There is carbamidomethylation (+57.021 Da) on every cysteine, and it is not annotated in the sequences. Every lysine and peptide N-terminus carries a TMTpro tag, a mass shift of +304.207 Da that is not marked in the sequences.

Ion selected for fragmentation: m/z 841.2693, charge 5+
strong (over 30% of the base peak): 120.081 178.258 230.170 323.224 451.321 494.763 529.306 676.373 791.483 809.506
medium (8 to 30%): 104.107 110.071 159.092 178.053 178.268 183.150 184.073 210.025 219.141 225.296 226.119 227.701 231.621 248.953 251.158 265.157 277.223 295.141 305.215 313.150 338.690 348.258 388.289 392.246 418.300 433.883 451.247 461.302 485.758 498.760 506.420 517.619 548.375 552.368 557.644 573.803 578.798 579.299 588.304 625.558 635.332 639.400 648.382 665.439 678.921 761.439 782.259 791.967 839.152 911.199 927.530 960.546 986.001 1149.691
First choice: SHFPQSWLWTIEELKEPEKN[Deamidated]GISTK
Match probability: 0.95
Molecular formula: C169[13C]28H305N37[15N]8O54; Theoretical neutral mass: 4201.3206 Da; Mass error: -2.5 ppm; Explained intensity: 47%; Cleavages seen: 12 of 24; Taxon: Mus musculus; Neutral mass: 4201.310 Da
Assigned peaks:
- 529.306: b2
- 676.373: b3
- 451.321: y1
- 809.506: y5
- 120.081: imm(F)
- 494.763: b6^2+
- 305.215: intact tag
- 451.247: b5^2+
- 648.382: a3
- 791.967: y9^2+
- 485.758: b6-H2O^2+
- 313.150: internal-PQS
- 338.690: b3^2+
- 839.152: y14^3+
- 159.092: imm(W)
- 639.400: y3
- 552.368: y2
- 110.071: imm(H)
- 579.299: b7-H2O^2+ isotope
- 392.246: b1
- 678.921: y7^2+
- 265.157: b2^2+
- 578.798: b7-H2O^2+
- 226.119: internal-PQ
- 295.141: internal-PQS-H2O

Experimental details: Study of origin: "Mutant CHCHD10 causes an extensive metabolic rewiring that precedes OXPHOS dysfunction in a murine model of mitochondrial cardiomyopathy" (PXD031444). This sample is of Mus musculus origin. Conditions of this sample: material: heart. Digestion was done with trypsin. How were the spectra acquired? On Orbitrap Fusion Lumos, using HCD.